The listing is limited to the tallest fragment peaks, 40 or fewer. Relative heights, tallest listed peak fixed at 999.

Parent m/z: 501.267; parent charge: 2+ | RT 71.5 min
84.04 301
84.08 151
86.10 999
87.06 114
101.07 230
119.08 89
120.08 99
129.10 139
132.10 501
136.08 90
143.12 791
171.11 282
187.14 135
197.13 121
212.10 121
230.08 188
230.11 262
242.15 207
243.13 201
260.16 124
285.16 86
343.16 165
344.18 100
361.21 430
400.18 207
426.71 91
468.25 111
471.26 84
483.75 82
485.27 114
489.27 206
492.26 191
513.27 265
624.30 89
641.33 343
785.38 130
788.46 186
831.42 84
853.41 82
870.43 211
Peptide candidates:
#1 GLNDLQTQL, probability 0.99
Modifications: none
Bonds covered: 7 of 8
Source protein: Probable ATP-dependent RNA helicase DDX60 (DDX60, Q8IY21)
Position in protein: 149-157
Order not shown by the fragments: G1-L2
Peaks accounted for: y1 (132.10), y2 (260.16), y3 (361.21), y4 (489.27), y7 (831.42), b2 (171.11), b3 (285.16), b4 (400.18), b5 (513.27), b6 (641.33), b8 (870.43), y2-18 (242.15), y2-17 (243.13), y3-17 (344.18), y4-18 (471.26), b6-17 (624.30), b8-17 (853.41), a2 (143.12), a5 (485.27), prec-18(2+) (492.26), QT-18 internal (212.10), ND internal (230.08), QT internal (230.11), LND internal (343.16), imm. Q-17 (84.04), imm. L/I (86.10), imm. N (87.06), imm. Q (101.07)

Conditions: This sample is of Homo sapiens origin. Recorded for this sample: run type: fraction series; strain: SK-N-MC expressing HLA-A*02:01; material: cells; health: Ewing sarcoma; treatment: interferon gamma; dose: 100 IU/mL; time: 24 h; extract: HLA class I peptides (bb7.2 immunoprecipitation); fraction: 8. Which protease was used? None; the peptides were measured undigested. Mass spectrometer Orbitrap Fusion, fragmentation HCD.